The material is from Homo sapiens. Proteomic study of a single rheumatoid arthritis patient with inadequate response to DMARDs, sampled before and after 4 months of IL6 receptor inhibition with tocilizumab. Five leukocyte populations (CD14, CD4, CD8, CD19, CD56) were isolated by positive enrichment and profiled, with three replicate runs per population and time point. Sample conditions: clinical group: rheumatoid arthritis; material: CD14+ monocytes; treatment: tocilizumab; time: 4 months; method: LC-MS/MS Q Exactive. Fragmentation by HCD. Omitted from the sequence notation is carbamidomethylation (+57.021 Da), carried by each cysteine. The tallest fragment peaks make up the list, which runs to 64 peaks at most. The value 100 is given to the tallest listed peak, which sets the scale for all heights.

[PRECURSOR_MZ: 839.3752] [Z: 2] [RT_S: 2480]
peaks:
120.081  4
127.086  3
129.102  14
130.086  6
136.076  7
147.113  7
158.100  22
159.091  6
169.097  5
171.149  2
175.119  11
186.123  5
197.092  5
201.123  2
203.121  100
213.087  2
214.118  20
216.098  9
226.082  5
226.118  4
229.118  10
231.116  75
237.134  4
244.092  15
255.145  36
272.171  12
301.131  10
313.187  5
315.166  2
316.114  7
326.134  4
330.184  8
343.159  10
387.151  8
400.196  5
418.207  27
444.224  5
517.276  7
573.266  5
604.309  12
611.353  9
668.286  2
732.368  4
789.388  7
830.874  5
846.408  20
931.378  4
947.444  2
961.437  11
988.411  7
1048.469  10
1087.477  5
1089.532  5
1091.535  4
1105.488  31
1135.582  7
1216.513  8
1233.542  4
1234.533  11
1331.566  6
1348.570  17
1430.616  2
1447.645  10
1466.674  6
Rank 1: MVVNEGSDGGQSVYHV
Conf.: confident
Alternative assignments: -
Modifications: none
Chemical formula: C70H108N20O26S
Backbone bonds with an ion: 13 of 15
Source protein: Adenosine 5'-monophosphoramidase HINT1 (HINT1, P49773)
Taxon: Homo sapiens
What each peak is: 255.145 (y2), 418.207 (y3), 517.276 (y4), 604.309 (y5), 732.368 (y6), 789.388 (y7), 846.408 (y8), 961.437 (y9), 1048.469 (y10), 1105.488 (y11), 1234.533 (y12), 1348.570 (y13), 1447.645 (y14), 231.116 (b2), 330.184 (b3), 444.224 (b4), 573.266 (b5), 237.134 (y2-H2O), 400.196 (y3-H2O), 1087.477 (y11-H2O), 1216.513 (y12-H2O), 1430.616 (y14-NH3), 203.121 (a2), 830.874 (precursor-NH3²⁺), 186.123 (int(VN-CO)), 214.118 (int(VN)), 216.098 (int(QS)), 226.082 (int(NE-H2O)), 244.092 (int(NE)), 301.131 (int(YH)), 313.187 (int(VVN)), 315.166 (int(QSV)), 343.159 (int(VNE)), 136.076 (immonium Y)